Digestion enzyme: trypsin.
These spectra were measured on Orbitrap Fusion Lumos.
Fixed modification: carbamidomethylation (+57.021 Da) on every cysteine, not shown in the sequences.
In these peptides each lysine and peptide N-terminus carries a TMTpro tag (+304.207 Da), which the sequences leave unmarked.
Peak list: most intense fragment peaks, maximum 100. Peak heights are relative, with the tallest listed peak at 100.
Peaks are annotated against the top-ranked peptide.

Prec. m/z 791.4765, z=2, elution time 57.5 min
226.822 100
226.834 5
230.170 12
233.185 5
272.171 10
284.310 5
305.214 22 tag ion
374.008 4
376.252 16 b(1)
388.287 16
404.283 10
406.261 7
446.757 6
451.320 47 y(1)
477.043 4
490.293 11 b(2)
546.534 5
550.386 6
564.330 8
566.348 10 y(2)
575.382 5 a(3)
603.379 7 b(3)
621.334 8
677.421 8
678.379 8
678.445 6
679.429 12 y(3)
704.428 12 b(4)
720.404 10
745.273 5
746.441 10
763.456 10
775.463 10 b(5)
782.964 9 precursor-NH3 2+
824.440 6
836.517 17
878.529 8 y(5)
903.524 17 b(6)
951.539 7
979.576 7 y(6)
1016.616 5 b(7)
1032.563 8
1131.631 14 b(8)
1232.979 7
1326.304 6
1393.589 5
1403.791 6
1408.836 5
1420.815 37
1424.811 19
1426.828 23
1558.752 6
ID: ANLTAQIN[Deamidated]K (confidence 99%)
Precursor mass error: +0.1 ppm; Matched intensity: 34%; Order not fixed by the main ion series: none